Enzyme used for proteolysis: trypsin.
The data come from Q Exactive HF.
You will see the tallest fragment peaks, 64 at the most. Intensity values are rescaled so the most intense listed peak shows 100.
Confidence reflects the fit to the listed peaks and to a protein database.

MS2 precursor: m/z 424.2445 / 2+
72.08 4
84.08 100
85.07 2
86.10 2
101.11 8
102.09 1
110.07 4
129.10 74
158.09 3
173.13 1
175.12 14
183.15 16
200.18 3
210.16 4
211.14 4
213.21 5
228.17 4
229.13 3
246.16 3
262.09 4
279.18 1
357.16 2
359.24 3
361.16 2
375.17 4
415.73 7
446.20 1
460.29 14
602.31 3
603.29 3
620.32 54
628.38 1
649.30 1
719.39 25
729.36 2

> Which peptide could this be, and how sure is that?
KVC[Carbamidomethyl]TLAR - 0.99

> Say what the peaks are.
ion	m/z
immonium V	72.08
immonium K-NH3	84.08
immonium L/I	86.10
a1	101.11
y1-NH3	158.09
y1	175.12
a2	200.18
b2-H2O	210.16
b2-NH3	211.14
b2	228.17
y2-NH3	229.13
y2	246.16
int. C[Carbamidomethyl]T	262.09
int. C[Carbamidomethyl]TL-H2O	357.16
y3	359.24
int. VC[Carbamidomethyl]T	361.16
int. C[Carbamidomethyl]TL	375.17
p-NH3^2	415.73
int. C[Carbamidomethyl]TLA	446.20
y4	460.29
y5-H2O	602.31
y5-NH3	603.29
y5	620.32
y6	719.39

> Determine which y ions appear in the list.
y1, y2, y3, y4, y5 and y6.